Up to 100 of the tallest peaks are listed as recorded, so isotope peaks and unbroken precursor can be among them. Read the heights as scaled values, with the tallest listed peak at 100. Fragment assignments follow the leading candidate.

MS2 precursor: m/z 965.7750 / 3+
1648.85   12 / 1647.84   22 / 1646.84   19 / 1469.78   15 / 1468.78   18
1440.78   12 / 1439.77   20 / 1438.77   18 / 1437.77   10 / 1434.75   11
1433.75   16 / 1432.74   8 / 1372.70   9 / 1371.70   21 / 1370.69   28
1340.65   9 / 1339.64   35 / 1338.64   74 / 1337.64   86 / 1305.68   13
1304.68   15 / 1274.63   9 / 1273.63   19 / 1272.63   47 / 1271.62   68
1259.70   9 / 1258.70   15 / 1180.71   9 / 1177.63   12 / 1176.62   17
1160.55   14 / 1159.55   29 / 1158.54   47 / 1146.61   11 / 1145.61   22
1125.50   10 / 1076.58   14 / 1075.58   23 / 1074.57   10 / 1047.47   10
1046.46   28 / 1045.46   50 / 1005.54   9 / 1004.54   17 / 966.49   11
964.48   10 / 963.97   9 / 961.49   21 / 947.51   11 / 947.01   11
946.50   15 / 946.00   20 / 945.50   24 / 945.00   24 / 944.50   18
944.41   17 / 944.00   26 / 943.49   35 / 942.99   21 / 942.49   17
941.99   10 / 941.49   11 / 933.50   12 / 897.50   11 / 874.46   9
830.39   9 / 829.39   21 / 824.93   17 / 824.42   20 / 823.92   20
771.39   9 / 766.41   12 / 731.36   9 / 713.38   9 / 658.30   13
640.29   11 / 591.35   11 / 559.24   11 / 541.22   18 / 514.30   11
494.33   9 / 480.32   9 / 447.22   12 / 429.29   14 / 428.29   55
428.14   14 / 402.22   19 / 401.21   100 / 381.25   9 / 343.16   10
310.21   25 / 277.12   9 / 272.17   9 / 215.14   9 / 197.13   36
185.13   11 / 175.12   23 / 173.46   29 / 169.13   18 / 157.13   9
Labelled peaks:
175.12 y1 +R
401.21 y3 +PE
514.30 y4 +I
1125.50 b10
402.22 y3 iso1
Rank 1: HLPGM[+15.9949]SQQTEYVDLC[+57.0215]AFC[+57.0215]DLIPER (0.90)
PTMs: oxidation on M5, carbamidomethylation on C15 and carbamidomethylation on C18; Molecular formula: C124H191N33O41S3; Calculated monoisotopic mass: 2894.3037 Da; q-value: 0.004; Neutral mass: 2894.303 Da

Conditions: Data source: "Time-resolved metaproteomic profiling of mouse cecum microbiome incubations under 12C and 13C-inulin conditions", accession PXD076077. Protein cleavage by trypsin. Fragmentation by HCD; spectra measured on Orbitrap Fusion.